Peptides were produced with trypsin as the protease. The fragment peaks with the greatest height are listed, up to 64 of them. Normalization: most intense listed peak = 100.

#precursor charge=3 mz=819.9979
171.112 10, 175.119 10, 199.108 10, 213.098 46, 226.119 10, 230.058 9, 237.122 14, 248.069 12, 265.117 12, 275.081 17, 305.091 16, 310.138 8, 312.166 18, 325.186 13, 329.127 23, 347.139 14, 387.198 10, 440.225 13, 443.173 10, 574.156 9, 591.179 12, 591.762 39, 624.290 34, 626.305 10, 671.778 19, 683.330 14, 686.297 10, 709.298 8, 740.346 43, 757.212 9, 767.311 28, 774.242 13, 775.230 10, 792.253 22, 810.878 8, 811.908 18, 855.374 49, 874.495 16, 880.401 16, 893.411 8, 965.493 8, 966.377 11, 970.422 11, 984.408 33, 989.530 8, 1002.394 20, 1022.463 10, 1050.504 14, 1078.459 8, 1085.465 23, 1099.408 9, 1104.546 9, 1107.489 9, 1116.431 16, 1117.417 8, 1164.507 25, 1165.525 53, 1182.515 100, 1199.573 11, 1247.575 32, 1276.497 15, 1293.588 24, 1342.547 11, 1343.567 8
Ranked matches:
* SGC[Carbamidomethyl]NGDSGGPLNC[Carbamidomethyl]PTEDGGWQVHG, 99%
Modified residues: carbamidomethylation on C3 and carbamidomethylation on C13
Molecular formula: C98H144N32O39S2
Calculated monoisotopic mass: 2456.9710 Da
Observed mass: 2456.972 Da
Cleavage: one end was not made by the enzyme
Order not shown by the fragments: S1-C3, N4-D6, S7-G9, P10-L11, H23-G24
Peak labels:
* 213.098 = y2
* 312.166 = y3
* 440.225 = y4
* 626.305 = y5
* 683.330 = y6
* 740.346 = y7
* 855.374 = y8
* 984.408 = y9
* 1085.465 = y10
* 1182.515 = y11
* 591.762 = y11++
* 1342.547 = y12
* 671.778 = y12++
* 305.091 = b3
* 591.179 = b6
* 792.253 = b9
* 1002.394 = b11
* 1116.431 = b12
* 1164.507 = y11-H2O
* 574.156 = b6-NH3
* 774.242 = b9-H2O
* 775.230 = b9-NH3
* 1099.408 = b12-NH3
* 171.112 = internal PT-CO
* 199.108 = internal PT
* 275.081 = internal C[Carbamidomethyl]N
* 325.186 = internal PLN